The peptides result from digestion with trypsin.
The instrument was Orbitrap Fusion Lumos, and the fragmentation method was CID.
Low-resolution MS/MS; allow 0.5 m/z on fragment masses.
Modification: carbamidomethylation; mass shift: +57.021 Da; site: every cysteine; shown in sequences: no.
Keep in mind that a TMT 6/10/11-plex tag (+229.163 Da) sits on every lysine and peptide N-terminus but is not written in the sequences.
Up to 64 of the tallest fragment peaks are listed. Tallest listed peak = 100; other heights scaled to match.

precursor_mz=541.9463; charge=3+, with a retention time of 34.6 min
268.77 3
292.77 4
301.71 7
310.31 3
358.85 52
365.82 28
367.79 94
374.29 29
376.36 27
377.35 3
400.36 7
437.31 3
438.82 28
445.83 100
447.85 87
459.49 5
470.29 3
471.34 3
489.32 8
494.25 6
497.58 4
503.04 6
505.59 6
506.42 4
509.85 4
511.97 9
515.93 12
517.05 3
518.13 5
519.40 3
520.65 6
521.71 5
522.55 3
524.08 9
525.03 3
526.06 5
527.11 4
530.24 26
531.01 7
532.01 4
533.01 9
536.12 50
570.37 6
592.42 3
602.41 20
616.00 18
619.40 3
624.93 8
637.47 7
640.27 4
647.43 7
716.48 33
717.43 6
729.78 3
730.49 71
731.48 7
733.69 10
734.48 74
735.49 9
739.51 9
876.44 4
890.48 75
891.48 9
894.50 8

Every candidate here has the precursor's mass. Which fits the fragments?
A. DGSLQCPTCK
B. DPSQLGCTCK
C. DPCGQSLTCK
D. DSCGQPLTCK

A - DGSLQCPTCK.

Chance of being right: 0.99
Peak annotations:
- b6 2+, 445.83
- y4 2+, 367.79
- y5 2+, 447.85
- b6, 890.48
- y4, 734.48
- b5, 730.49
- prec-H2O 3+, 536.12
- y4-H2O, 716.48
- a2, 374.29
- y5-H2O 2+, 438.82
- b5 2+, 365.82
- y1, 376.36
- b4, 602.41
- b9-H2O 2+, 616.00
- y6 2+, 511.97
- y4 iso1, 735.49
- b6 iso1, 891.48
- b3, 489.32
- y5, 894.50
- b5 iso1, 731.48
- y3, 637.47
- y1 iso1, 377.35
- y3-H2O, 619.40